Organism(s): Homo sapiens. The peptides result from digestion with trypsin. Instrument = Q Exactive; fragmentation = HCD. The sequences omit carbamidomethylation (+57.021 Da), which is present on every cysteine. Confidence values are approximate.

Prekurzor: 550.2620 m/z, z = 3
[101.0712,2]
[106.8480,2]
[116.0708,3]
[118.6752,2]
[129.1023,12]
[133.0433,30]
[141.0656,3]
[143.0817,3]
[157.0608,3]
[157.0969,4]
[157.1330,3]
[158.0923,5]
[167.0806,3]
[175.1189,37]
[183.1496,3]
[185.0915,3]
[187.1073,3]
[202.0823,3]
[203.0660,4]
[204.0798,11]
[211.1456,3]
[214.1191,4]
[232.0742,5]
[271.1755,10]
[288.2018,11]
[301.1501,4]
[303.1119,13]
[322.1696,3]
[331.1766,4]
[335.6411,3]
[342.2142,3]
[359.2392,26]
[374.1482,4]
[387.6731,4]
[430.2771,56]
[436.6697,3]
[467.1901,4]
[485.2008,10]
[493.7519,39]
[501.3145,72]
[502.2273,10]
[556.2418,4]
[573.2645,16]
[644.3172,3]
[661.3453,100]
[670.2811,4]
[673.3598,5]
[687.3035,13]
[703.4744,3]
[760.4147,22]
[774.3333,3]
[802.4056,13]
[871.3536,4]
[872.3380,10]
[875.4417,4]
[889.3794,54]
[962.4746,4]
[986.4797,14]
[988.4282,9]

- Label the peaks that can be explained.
  175.1189: y1 +R, 288.2018: y2 +L, 359.2392: y3 +A, 430.2771: y4 +A, 501.3145: y5 +A, 661.3453: y6 +C, 331.1766: y6^2, 760.4147: y7 +V, 875.4417: y8 +D, 962.4746: y9 +S, 301.1501: b3 +KGD, 502.2273: b5 +SN, 573.2645: b6 +A, 687.3035: b7 +N, 774.3333: b8 +S, 387.6731: b8^2, 988.4282: b10 +DV, 158.0923: y1-NH3, 271.1755: y2-NH3, 342.2142: y3-NH3, 644.3172: y6-NH3, 485.2008: b5-NH3, 556.2418: b6-NH3, 670.2811: b7-NH3, 335.6411: b7-NH3^2, 871.3536: b9-H2O, 872.3380: b9-NH3, 436.6697: b9-NH3^2, 143.0817: internal AA, 202.0823: internal SN, 203.0660: internal DS, 204.0798: internal CA-CO, 214.1191: internal AAA, 232.0742: internal CA, 303.1119: internal CAA, 374.1482: internal CAAA, 133.0433: Imm-C(cam)

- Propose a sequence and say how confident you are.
  1) KGDSNANSDVCAAALR: 99%

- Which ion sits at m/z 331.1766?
  The peak at m/z 331.1766 is the ion y6^2, which here means the last 6 residues (CAAALR), charge 2+.

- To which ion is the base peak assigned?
  m/z 661.3453, ion y6, the last 6 residues (CAAALR), charge 1+.

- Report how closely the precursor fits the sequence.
  The theoretical value, m/z 550.2618, yields a relative error of +0.4 ppm.

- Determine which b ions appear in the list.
  b3, b5, b6, b7, b8 and b10.